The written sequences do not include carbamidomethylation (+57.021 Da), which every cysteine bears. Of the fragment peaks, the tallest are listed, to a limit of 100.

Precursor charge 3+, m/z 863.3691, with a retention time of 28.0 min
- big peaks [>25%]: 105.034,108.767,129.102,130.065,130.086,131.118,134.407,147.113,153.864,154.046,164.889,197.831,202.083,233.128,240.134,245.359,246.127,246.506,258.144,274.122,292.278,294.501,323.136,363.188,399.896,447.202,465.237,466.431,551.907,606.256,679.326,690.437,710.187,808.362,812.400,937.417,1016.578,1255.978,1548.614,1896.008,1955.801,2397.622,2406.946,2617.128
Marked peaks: 129.102: y1-H2O | 130.086: y1-NH3 | 147.113: y1 | 202.083: int GSG | 246.127: a2 | 258.144: y2-H2O | 274.122: b2 | 363.188: y3 | 679.326: y7 | 808.362: y8 | 937.417: y9
Ranked matches:
- ICGSGLNSDMMENNKEEGASTSEK - probable
Molecular formula: C100H166N30O44S3
Theoretical neutral mass: 2587.0836 Da
Share of listed intensity explained: 26%
Cleavages seen: 6 of 23
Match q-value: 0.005
Protein: Transcriptional regulator ATRX (Atrx, Q61687)
Location: 47-70
Protein's organism: Mus musculus
Precursor neutral mass: 2587.085 Da
Order not shown by the fragments: I1-C2, G3-K15, G18-T21, S22-E23

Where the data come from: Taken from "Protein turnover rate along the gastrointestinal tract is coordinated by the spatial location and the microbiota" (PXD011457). In terms of species, the sample is from Mus musculus. The sample: fraction: SAX fraction pH 3. The sample was digested using trypsin. Frag. method: HCD.